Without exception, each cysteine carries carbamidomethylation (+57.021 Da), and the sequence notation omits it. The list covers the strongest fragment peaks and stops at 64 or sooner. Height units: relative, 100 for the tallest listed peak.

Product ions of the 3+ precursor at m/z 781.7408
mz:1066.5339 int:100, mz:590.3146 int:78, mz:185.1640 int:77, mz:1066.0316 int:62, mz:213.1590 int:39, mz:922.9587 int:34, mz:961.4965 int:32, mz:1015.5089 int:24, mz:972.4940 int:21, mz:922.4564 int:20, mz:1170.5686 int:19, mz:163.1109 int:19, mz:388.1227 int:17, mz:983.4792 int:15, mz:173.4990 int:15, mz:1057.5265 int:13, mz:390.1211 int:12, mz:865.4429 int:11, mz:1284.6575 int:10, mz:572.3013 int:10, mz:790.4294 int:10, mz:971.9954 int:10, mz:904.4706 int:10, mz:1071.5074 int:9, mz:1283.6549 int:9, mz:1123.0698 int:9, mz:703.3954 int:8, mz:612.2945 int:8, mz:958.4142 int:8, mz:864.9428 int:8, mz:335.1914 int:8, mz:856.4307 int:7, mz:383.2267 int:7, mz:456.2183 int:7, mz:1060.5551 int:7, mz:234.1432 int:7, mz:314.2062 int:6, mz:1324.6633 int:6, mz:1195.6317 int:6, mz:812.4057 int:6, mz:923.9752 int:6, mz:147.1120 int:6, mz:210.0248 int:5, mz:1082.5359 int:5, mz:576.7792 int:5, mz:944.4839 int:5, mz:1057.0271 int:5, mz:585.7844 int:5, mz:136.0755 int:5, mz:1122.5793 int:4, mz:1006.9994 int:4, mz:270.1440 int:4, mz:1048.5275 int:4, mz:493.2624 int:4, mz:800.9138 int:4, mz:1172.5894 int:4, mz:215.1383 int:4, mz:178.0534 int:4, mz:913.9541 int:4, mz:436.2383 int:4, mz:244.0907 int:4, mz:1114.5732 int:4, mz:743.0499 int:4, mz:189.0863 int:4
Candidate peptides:
  VLTSVDQYLELVGNSLPGTTSK plus a sodium ion in place of a proton (+21.982 Da), site not determined (prob. 0.90)
Taxon: Mus musculus
Assignments: y1 +K (147.1120); y2 +S (234.1432); y3 +T (335.1914); y4 +T (436.2383); y5 +G (493.2624); y6 +P (590.3146); y7 +L (703.3954); y8 +S (790.4294); y9 +N (904.4706); y10 +G (961.4965); y11 +V (1060.5551); y13 +E(+21.98)L (1324.6633); y15^2 +YL (800.9138); y16^2 +Q (864.9428); y17^2 +D (922.4564); y18^2 +V (971.9954); y19^2 +S (1015.5089); y20^2 +T (1066.0316); y21^2 +L (1122.5793); b2 +VL (213.1590); b3 +T (314.2062); b10 (1170.5686); b11 +L (1283.6549); y6-18 (572.3013); y10-17 (944.4839); y16-17^2 (856.4307); y17-17^2 (913.9541); y19-17^2 (1006.9994); y20-18^2 (1057.0271); y20-17^2 (1057.5265); b4-18 (383.2267); a2 (185.1640); internal-TS (189.0863); internal-LT (215.1383); internal-DQ (244.0907); Y immonium (136.0755); y16^2+i (865.4429); y17^2+i (922.9587); y18^2+i (972.4940); y20^2+i (1066.5339); b11+i (1284.6575)

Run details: Source organism: Mus musculus. The study asks why tumor-associated macrophages cross-present antigens poorly, linking this to hyperactive lysosomal cysteine protease activity, and tests a lysosome-targeted DNA nanodevice (E64-DNA) that inhibits these proteases in mouse tumor models. Proteomics compared whole-cell lysates of M1 and M2 bone marrow-derived macrophages and sorted M1-like and M2-like tumor-associated macrophages. Digestion was done with trypsin. MS2 spectra: HCD, acquired on Orbitrap Fusion Lumos.